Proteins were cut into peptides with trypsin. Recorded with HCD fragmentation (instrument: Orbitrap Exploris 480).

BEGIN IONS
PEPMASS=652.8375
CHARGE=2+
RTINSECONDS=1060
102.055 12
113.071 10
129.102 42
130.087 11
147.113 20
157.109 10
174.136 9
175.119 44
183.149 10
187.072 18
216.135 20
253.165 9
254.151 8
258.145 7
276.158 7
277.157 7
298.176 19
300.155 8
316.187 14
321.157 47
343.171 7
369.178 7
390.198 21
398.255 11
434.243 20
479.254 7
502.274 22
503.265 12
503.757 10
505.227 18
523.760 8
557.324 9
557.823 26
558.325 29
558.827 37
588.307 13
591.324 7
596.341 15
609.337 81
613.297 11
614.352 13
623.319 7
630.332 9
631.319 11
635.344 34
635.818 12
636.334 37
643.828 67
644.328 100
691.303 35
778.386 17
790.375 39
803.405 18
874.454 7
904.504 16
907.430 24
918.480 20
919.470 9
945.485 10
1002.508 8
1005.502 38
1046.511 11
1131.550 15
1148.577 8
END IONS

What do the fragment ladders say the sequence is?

The precursor's neutral mass is 1303.660 Da, given m/z 652.8375 and charge 2+.

y series, C-terminal end first, starting from the mass of water plus a proton (19.018):
y1 147.113: +128.095 = K
y2 276.158: +129.045 = E
y3 390.198: +114.040 = N
y4 505.227: +115.029 = D
y5 691.303: +186.076 = W
y6 790.375: +99.072 = V
y8 1005.502: +215.127 = a gap consistent with K + S
Subtract the last y ion from the whole peptide (MH+): 299.17 = a gap consistent with L/I + W

We read the b series from the N-terminus, starting from a proton (1.007):
b? 187.072: +186.065 = a gap consistent with W, or A + D, or E + G
b? 300.155: +113.083 = L/I
b? 614.352: +314.197 = an unresolved gap

Combined: {186.065}L{215.127}VWDNEK. These steps give only the mass of each gap. L = Leu or Ile.

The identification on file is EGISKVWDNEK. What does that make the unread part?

186.065: EG, 186.064 by calculation
215.127: SK, 215.127 by calculation
Peptide mass: 1303.641 Da (calculated).

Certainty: 90%
Marked peaks:
a_1	102.055
y_1-H2O	129.102
y_1-NH3	130.087
y_1	147.113
b_2	187.072
b_5(2+)	258.145
y_2	276.158
b_3	300.155
b_4-H2O	369.178
y_3	390.198
y_4	505.227
y_10(2+)	588.307
b_6-H2O	596.341
b_6	614.352
p-H2O(2+)	643.828
p-H2O(2+) M+1	644.328
y_5	691.303
y_6	790.375
y_8	1005.502
Another precursor seems to contribute: GALREFEAAGER (2+), giving y_1 175.119, b_4 398.255, b_7 803.405, b_9 945.485, b_10 1002.508, b_11 1131.550